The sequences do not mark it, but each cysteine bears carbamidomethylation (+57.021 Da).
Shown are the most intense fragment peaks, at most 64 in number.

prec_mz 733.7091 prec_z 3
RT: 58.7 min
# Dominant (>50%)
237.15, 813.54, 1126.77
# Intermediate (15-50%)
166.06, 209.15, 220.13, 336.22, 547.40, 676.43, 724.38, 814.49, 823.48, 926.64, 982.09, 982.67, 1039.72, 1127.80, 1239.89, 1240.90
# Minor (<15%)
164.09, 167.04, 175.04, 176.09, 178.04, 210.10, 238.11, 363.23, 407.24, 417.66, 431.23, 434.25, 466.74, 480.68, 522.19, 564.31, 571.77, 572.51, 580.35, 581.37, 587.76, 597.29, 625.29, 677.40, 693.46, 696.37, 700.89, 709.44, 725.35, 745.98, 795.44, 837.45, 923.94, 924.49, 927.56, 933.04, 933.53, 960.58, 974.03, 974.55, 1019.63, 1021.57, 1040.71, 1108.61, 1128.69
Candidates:
1. VHVEDENHISLLHELASTR, very strong, 99%
Chemical formula: C94H151N29O32; Explained intensity: 64%; Bond coverage: 14 of 18; Measured neutral mass: 2198.105 Da; Stretches of unproven order: V1-H2, E4-D5, S17-R19
Marked peaks:
b(2): 237.15
y(10): 1126.77
y(7): 813.54
y(10) isotope: 1127.80
a(2): 209.15
y(8): 926.64
y(11): 1239.89
b(3): 336.22
y(5): 547.40
y(6): 676.43
y(17) 2+: 982.09
y(9): 1039.72
y(11) isotope: 1240.90
y(7) isotope: 814.49
b(7): 823.48
y(9) isotope: 1040.71
y(3): 363.23
b(5): 580.35
y(8) isotope: 927.56
y(4): 434.25
a(7) or y(7)-H2O: 795.44
b(8): 960.58
y(6) isotope: 677.40
y(7) 2+: 407.24
y(13) 2+: 745.98
b(6): 709.44

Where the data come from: Protein digestion was performed with trypsin. Spectra were acquired by HCD fragmentation. Low-resolution MS/MS; allow 0.5 m/z on fragment masses.